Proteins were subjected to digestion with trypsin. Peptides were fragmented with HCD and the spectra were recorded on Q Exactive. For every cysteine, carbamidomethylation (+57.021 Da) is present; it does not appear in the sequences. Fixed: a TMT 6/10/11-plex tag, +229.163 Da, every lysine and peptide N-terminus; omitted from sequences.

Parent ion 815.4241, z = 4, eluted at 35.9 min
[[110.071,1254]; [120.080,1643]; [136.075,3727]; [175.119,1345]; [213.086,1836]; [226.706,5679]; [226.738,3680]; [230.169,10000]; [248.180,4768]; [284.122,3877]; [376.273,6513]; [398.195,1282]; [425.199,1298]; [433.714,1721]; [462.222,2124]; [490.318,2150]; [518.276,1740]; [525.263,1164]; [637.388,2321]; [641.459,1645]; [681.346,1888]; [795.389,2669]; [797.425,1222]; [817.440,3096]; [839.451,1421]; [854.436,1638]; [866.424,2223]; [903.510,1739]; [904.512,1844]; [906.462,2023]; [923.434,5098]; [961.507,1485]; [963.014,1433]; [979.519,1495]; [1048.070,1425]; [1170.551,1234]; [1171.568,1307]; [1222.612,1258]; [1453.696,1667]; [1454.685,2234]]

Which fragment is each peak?
ion	m/z
imm(F)	120.080
imm(Y)	136.075
tag ion	230.169
internal PAD	284.122
y1	376.273
y2	490.318
b4	518.276
y3	637.388
internal GLLK	641.459
b5	681.346
b6	795.389
y4	797.425
y5	854.436
b7	866.424
b14²⁺	903.510
b8	923.434
y8	1170.551
y8 13C	1171.568
b11	1222.612
y11	1453.696
y11 13C	1454.685

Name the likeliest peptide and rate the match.
SSGGYNAGLEGLLKPADGVCGCFNK, very strong

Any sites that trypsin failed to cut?
Zero.

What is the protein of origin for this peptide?
TSA1-like protein (NAI2, Q9LSB4), residues 487 to 511; number of other genes with the same peptide: 2.